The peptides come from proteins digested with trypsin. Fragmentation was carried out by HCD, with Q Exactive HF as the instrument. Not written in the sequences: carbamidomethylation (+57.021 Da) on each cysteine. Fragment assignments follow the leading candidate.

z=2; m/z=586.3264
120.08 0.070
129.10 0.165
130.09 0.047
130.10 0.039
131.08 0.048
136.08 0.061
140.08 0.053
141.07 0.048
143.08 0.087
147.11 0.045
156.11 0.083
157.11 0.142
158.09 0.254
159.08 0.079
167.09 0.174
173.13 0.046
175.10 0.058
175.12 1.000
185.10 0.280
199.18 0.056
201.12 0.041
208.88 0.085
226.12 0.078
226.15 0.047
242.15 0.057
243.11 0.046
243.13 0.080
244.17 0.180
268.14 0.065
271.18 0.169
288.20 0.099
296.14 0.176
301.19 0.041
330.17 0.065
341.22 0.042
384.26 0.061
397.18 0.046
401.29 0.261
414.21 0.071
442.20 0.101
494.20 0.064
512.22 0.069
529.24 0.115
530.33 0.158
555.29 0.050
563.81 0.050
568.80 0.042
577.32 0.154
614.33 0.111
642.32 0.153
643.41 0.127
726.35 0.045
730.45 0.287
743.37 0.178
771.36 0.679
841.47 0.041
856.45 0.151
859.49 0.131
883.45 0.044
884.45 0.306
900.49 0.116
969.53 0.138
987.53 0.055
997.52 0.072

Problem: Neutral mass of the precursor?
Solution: The value is 1170.638 Da, the product of (m/z − 1.00728) and 2.

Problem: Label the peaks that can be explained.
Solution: 175.12 y1, 771.36 b6, 884.45 b7, 730.45 y6, 185.10 b1, 401.29 y3, 158.09 y1-NH3, 743.37 a6, 296.14 b2-NH3, 271.18 y2-NH3, 530.33 y4, 577.32 parent-H2O²⁺, 642.32 b5, 856.45 a7, 157.11 a1, 969.53 y8-H2O, 859.49 y7, 643.41 y5, 529.24 b4, 614.33 a5, 442.20 b3, 288.20 y2, 243.13 internal LE, 414.21 a3, 330.17 internal ESL, 384.26 y3-NH3, 173.13 internal SL-CO, 841.47 y7-H2O, 201.12 internal SL

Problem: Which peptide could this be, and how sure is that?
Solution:
1. [+27.9949]-RQESLELIR - strong, 85%

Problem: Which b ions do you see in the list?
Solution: b1, b3, b4, b5, b6 and b7.

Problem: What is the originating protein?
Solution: Complement C3 (C3, Q2UVX4, Bos taurus), residues 1041 to 1049.